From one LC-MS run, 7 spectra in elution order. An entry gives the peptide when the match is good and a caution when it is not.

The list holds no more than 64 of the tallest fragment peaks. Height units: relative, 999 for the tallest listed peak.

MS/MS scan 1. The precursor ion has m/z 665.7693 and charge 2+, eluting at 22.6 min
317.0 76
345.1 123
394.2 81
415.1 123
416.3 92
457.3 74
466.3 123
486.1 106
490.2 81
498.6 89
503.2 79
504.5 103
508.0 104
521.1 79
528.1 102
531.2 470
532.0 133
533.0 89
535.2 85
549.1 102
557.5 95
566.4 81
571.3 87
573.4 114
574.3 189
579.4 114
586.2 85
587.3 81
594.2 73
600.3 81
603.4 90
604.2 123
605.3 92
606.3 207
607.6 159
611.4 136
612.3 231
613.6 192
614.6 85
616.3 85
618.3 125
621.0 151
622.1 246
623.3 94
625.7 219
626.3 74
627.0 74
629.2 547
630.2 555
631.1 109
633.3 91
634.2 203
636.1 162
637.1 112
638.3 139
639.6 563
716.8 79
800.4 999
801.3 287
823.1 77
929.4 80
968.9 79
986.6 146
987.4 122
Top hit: TY(+79.97)GEPESAGPSR
Conf.: fairly high, 85%
Lower-ranked matches: nothing close
Modifications: phosphorylation on Y2 | Formula: C52H80N15O24P | Calculated monoisotopic mass: 1329.5238 Da
Explained peaks: 317.0 -> a2, 345.1 -> b2, 416.3 -> y4, 503.2 -> a4, 531.2 -> b4, 532.0 -> b4 iso1, 574.3 -> y6, 800.4 -> y8, 801.3 -> y8 iso1, 929.4 -> y9, 986.6 -> y10

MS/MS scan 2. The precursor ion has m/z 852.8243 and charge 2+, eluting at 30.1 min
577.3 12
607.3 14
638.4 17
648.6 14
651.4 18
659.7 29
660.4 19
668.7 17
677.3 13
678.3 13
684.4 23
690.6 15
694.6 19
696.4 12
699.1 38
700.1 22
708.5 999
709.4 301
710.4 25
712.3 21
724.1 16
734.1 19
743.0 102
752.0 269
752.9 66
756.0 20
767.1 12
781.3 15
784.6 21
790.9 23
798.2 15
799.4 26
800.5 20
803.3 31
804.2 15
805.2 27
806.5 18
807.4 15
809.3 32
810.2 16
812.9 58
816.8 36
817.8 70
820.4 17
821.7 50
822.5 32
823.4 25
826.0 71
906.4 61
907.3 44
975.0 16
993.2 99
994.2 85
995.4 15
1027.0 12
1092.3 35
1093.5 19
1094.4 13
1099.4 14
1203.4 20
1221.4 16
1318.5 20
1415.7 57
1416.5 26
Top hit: TTSPPEVSGY(+79.97)SY(+79.97)EK
Conf.: fairly high, 90%
Lower-ranked matches: TTSPPEVSGY(+79.97)S(+79.97)YEK [very low, 5%]
Localization is not certain.
Modifications: phosphorylation on Y10 and phosphorylation on Y12 | Formula: C68H103N15O32P2 | Calculated monoisotopic mass: 1703.6369 Da
Explained peaks, taking the likeliest candidate: 659.7 -> y10^2, 684.4 -> a7, 708.5 -> y11^2, 712.3 -> b7, 743.0 -> y12-H2O^2, 752.0 -> y12^2, 799.4 -> b8, 906.4 -> y6, 907.3 -> y6 iso1, 993.2 -> y7, 1092.3 -> y8, 1093.5 -> y8 iso1, 1318.5 -> y10, 1415.7 -> y11, 1416.5 -> y11 iso1

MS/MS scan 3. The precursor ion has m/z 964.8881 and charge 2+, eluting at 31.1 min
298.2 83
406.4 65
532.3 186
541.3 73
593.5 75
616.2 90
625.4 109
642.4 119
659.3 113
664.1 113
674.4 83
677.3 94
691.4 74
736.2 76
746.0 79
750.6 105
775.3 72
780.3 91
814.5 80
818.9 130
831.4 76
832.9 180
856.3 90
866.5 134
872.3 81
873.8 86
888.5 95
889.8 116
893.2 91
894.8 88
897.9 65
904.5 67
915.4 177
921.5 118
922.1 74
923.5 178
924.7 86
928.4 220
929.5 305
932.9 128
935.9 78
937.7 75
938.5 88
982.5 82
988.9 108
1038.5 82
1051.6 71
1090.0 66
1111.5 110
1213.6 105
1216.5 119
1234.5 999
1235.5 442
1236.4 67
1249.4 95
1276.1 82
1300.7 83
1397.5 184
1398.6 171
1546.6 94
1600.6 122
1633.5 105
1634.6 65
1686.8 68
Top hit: NQSTTYPVY(+79.97)TESTDDK
Conf.: medium, 80%
Lower-ranked matches: NQSTTYPVYTEST(+79.97)DDK [very low, 5%]
Localization is not certain.
Explained peaks, taking the likeliest candidate: 532.3 -> b5, 677.3 -> b6-H2O or y6-NH3, 775.3 -> b7-NH3, 1038.5 -> y8, 1216.5 -> y10-H2O, 1234.5 -> y10, 1397.5 -> y11, 1398.6 -> y11 iso1, 1686.8 -> y14

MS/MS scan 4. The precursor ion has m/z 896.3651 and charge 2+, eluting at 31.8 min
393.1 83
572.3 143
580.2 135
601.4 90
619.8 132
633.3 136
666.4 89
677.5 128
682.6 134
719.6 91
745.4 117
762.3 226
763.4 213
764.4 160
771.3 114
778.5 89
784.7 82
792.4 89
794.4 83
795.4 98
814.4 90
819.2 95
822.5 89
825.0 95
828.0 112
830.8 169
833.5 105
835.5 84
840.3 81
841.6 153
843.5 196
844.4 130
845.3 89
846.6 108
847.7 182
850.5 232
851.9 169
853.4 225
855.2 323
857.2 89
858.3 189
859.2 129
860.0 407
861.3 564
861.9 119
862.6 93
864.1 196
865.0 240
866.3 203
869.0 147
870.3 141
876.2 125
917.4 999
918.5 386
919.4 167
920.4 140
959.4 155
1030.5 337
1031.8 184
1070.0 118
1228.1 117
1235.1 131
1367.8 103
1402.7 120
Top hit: M(+15.99)QNNEELPTY(+79.97)EEAK
Conf.: fairly high, 85%
Lower-ranked matches: M(+15.99)QNNEELPT(+79.97)YEEAK [very low, 5%]
Localization is not certain.
Modifications: oxidation on M1 and phosphorylation on Y10 | Formula: C71H111N18O32PS | Calculated monoisotopic mass: 1790.7070 Da
Explained peaks, taking the likeliest candidate: 580.2 -> y9^2, 633.3 -> b5, 745.4 -> b6-NH3, 762.3 -> b6, 858.3 -> b7-NH3, 859.2 -> b7-NH3 iso1, 917.4 -> y7, 918.5 -> y7 iso1, 1030.5 -> y8, 1402.7 -> y11

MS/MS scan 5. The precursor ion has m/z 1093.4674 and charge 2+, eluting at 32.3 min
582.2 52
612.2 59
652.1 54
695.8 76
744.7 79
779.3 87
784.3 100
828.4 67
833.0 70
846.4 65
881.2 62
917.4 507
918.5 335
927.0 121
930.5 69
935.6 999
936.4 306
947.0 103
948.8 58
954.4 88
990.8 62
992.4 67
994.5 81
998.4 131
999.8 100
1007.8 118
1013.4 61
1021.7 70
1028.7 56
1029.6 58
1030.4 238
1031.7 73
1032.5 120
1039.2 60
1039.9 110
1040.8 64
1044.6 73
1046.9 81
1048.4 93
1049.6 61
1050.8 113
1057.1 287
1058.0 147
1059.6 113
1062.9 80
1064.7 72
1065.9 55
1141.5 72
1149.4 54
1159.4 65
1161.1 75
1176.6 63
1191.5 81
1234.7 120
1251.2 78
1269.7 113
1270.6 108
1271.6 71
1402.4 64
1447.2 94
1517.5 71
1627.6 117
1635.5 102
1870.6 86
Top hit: STQPQQNNEELPTY(+79.97)EEAK
Conf.: fairly high, 85%
Lower-ranked matches: nothing close
Modifications: phosphorylation on Y14 | Formula: C88H137N24O39P | Calculated monoisotopic mass: 2184.9212 Da
Explained peaks: 784.3 -> b7, 917.4 -> y7, 918.5 -> y7 iso1, 935.6 -> y15^2, 999.8 -> y16^2, 1013.4 -> y8-NH3, 1030.4 -> y8, 1141.5 -> y9-H2O, 1159.4 -> y9, 1269.7 -> b11, 1270.6 -> b11 iso1, 1402.4 -> y11, 1627.6 -> y13-NH3

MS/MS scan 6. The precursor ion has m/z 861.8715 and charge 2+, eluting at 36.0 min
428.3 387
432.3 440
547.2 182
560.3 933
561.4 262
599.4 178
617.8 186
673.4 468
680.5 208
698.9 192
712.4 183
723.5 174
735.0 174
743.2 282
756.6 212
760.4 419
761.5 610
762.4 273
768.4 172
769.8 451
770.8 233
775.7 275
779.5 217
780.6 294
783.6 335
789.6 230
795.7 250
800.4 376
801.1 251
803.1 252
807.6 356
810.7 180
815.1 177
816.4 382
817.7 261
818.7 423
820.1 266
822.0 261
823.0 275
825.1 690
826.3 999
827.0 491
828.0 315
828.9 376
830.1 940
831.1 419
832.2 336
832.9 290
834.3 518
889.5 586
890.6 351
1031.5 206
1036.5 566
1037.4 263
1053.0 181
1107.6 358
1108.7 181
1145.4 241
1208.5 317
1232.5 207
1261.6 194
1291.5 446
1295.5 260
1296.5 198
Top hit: ALY(+79.97)STAM(+15.99)ESIQGEAR
Conf.: high, 99%
Lower-ranked matches: nothing close
Modifications: phosphorylation on Y3 and oxidation on M7 | Formula: C68H112N19O29PS | Calculated monoisotopic mass: 1721.7332 Da
Explained peaks: 428.3 -> b3, 432.3 -> y4, 560.3 -> y5, 561.4 -> y5 iso1, 673.4 -> y6, 760.4 -> y7, 769.8 -> y13^2, 834.3 -> b7, 889.5 -> y8, 890.6 -> y8 iso1, 1036.5 -> y9, 1037.4 -> y9 iso1, 1107.6 -> y10, 1108.7 -> y10 iso1, 1208.5 -> y11, 1291.5 -> b11, 1295.5 -> y12, 1296.5 -> y12 iso1

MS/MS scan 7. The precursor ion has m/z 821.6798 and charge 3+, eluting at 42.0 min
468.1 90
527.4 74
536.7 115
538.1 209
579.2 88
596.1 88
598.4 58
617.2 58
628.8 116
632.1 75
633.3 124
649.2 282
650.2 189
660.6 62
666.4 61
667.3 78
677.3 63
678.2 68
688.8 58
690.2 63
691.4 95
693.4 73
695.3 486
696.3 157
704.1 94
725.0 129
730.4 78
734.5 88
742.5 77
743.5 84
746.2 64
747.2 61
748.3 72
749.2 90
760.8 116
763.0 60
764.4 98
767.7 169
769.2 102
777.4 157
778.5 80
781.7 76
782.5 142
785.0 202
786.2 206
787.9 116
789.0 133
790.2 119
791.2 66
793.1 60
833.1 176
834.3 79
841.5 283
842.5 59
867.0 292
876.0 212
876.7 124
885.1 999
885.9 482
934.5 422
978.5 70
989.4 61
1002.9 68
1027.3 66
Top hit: (-17.03)-QGSPDQVSPVSEM(+15.99)TSTSLY(+79.97)QDK
Conf.: fairly high, 90%
Lower-ranked matches: nothing close
Modifications: cyclisation to pyroglutamate on the N-terminus, oxidation on M13 and phosphorylation on Y19 | Formula: C99H156N25O44PS | Calculated monoisotopic mass: 2462.0196 Da
Explained peaks: 633.3 -> y4, 695.3 -> b7, 696.3 -> b7 iso1, 743.5 -> y12^2, 764.4 -> b8-H2O, 782.5 -> b8, 793.1 -> y13^2, 841.5 -> y14^2, 885.1 -> y15^2, 934.5 -> y7 or y16^2, 978.5 -> b10

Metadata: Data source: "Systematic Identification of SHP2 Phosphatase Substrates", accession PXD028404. Derived from Homo sapiens. Sample details: strain: HEK293 SHP2 knockout; material: cells; genotype: SHP2 C459S/D425A substrate-trapping mutant. For digestion, trypsin was used. Instrument and fragmentation method: LTQ Orbitrap Velos, CID. Fragment tolerance: 0.5 m/z.